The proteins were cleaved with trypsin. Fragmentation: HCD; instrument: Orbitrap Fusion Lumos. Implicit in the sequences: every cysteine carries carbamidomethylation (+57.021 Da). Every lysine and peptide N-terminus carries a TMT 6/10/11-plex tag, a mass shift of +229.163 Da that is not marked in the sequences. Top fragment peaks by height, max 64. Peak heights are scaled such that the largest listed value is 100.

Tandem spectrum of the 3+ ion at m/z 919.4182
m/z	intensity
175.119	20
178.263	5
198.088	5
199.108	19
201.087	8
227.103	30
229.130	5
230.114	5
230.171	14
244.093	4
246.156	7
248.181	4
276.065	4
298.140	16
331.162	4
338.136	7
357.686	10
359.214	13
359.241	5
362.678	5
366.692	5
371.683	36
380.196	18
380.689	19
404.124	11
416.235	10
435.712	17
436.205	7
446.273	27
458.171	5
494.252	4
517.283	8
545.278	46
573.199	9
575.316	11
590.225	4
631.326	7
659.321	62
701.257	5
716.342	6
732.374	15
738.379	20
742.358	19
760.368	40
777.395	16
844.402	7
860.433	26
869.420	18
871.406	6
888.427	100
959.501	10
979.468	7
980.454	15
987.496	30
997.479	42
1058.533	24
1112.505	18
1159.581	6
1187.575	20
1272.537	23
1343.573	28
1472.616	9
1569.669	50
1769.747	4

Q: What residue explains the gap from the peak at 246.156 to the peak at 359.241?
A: The separation is 113.085, consistent with leucine or isoleucine (L/I) at residue mass 113.084.

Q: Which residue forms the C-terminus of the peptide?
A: The residue is arginine (R).

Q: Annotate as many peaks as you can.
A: b6 at 888.427, b4 at 659.321, y13 at 1569.669, b3 at 545.278, y8 at 997.479, b5 at 760.368, internal EP at 227.103, b7 at 987.496, y11 at 1343.573, y4 at 446.273, a6 at 860.433, b8 at 1058.533, y10 at 1272.537, y6 at 738.379, b9 at 1187.575, y1 at 175.119, internal EP-CO at 199.108, b5-H2O at 742.358, y7 at 869.420, y9 at 1112.505, internal AEP at 298.140, a5 at 732.374, y8-NH3 at 980.454, tag ion at 230.171, b1 at 359.214, y5 at 575.316, internal CDQ at 404.124, a7 at 959.501, b2 at 416.235, internal PEACD at 573.199, y12 at 1472.616, internal AE at 201.087, a3 at 517.283, y2 at 246.156, a4 at 631.326, y8-H2O at 979.468, a9 at 1159.581, b6-NH3 at 871.406, y2-NH3 at 229.130, internal TQ at 230.114, y3 at 359.241, internal PEACDQ at 701.257, internal PEAC at 458.171, internal CD at 276.065, y15 at 1769.747, internal EN at 244.093

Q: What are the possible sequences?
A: EGENTQVAEPEACDQMYESLAR 99%

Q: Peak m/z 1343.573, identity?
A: m/z 1343.573 represents y11, namely the last 11 residues (ACDQMYESLAR), charge 1+.

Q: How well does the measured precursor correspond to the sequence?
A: The theoretical m/z is 919.4162, which gives an error of +2.2 ppm.

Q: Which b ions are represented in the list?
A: b1, b2, b3, b4, b5, b6, b7, b8 and b9.